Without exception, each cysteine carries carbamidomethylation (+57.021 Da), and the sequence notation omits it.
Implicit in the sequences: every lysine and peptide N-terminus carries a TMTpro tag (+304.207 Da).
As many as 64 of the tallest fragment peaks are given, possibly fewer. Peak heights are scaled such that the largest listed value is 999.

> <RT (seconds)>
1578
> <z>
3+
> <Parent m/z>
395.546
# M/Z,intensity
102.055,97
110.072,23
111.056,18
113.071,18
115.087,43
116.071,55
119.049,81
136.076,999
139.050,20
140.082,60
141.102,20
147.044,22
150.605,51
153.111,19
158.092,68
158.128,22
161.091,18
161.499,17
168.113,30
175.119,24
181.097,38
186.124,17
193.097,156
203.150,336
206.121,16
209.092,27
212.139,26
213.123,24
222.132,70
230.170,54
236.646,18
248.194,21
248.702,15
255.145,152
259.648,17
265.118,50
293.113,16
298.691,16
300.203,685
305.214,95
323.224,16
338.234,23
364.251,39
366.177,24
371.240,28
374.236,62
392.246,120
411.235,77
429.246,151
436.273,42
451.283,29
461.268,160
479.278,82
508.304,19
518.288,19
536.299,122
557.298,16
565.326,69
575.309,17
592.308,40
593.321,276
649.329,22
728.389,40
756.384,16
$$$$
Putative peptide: SSGGYEPR[Dimethyl] (confidence 90%)
PTMs: dimethylation on R8 | Chemical formula: C45[13C]7H82N12[15N]2O17 | Monoisotopic mass: 1183.6158 Da | Cleavages seen: 7 of 7 | Source protein: RNA-binding protein FUS (FUS, P35637) | Position in protein: 235-242 | Precursor neutral mass: 1183.616 Da
Marked peaks:
y1 +R[Dimethyl]	203.15
y2 +P	300.20
y2++	150.61
y3 +E	429.25
y4 +Y	592.31
y5 +G	649.33
b1 +S	392.25
b2 +S	479.28
b3 +G	536.30
b4 +G	593.32
b5 +Y	756.38
y1-NH3	186.12
y3-H2O	411.24
y3-H2O++	206.12
b2-H2O	461.27
b3-H2O	518.29
b4-H2O	575.31
a1	364.25
a2	451.28
a3	508.30
a4	565.33
a5	728.39
int YE-CO	265.12
int YE	293.11
immonium E	102.06
immonium Y	136.08
cleaved tag	305.21

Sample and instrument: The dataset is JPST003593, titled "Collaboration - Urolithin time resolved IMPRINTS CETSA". Source species: Homo sapiens. Recorded for this sample: strain: HEK293; material: cells; fraction: 2. The proteins were cleaved with trypsin. The fragmentation method was HCD, and the measurements were made on Q Exactive.